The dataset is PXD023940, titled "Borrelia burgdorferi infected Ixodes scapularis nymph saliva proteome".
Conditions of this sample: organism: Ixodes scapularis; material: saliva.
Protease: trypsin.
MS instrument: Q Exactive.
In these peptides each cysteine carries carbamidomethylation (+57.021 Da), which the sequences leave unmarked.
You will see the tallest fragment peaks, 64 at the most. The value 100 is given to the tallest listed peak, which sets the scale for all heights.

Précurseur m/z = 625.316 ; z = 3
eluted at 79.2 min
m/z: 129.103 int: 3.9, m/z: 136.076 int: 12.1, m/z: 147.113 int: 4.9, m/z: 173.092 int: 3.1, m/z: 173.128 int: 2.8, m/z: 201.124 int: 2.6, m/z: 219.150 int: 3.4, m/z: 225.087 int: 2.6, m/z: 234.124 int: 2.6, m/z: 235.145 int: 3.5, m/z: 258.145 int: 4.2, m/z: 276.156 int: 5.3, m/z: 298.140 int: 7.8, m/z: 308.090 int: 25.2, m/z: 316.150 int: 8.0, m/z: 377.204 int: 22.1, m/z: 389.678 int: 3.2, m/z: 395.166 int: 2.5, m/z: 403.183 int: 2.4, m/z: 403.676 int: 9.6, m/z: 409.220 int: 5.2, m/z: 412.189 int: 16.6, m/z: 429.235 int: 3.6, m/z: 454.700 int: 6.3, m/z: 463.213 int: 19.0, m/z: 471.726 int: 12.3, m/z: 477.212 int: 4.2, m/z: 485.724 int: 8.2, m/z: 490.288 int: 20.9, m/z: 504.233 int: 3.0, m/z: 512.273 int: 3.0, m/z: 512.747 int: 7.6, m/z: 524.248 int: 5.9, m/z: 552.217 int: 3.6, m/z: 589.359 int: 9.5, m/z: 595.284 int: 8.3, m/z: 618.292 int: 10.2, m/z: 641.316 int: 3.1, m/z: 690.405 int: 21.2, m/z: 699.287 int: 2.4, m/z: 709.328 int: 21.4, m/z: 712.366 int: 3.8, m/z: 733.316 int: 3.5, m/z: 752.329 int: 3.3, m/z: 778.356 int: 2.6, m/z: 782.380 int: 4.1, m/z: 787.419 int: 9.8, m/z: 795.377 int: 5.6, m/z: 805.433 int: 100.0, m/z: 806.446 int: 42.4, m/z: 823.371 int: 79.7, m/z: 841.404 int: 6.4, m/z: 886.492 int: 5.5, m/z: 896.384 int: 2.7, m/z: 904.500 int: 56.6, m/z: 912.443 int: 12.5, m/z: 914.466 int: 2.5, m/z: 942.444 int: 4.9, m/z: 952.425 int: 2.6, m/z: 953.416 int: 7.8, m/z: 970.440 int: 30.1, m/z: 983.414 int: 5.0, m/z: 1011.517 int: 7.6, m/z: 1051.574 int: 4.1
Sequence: ATVHDANNFVDTVLTEK
Chance of being right: 99%
PTMs: none | Formula: C81H128N22O29 | Monoisotopic mass: 1872.9218 Da | Species: Ixodes scapularis | Termini: one end was not made by the enzyme | Residues the ladder does not order: A1-T2, V3-H4
Fragment ions: y1 = 147.113 | y2 = 276.156 | y3 = 377.204 | y4 = 490.288 | y5 = 589.359 | y6 = 690.405 | y7 = 805.433 | y8 = 904.500 | y9 = 1051.574 | b2 = 173.092 | b4 = 409.220 | b5 = 524.248 | b6 = 595.284 | b7 = 709.328 | b8 = 823.371 | b8 2+ = 412.189 | b9 = 970.440 | b9 2+ = 485.724 | y1-H2O = 129.103 | y2-H2O = 258.145 | y7-H2O = 787.419 | y8-H2O = 886.492 | b8-H2O 2+ = 403.183 | b8-NH3 2+ = 403.676 | b9-H2O = 952.425 | b9-NH3 = 953.416 | b9-NH3 2+ = 477.212 | a8 = 795.377 | a9 = 942.444 | internal-TV-CO = 173.128 | internal-TV = 201.124 | internal-VDT-H2O = 298.140 | internal-VDT = 316.150 | internal-DTVL = 429.235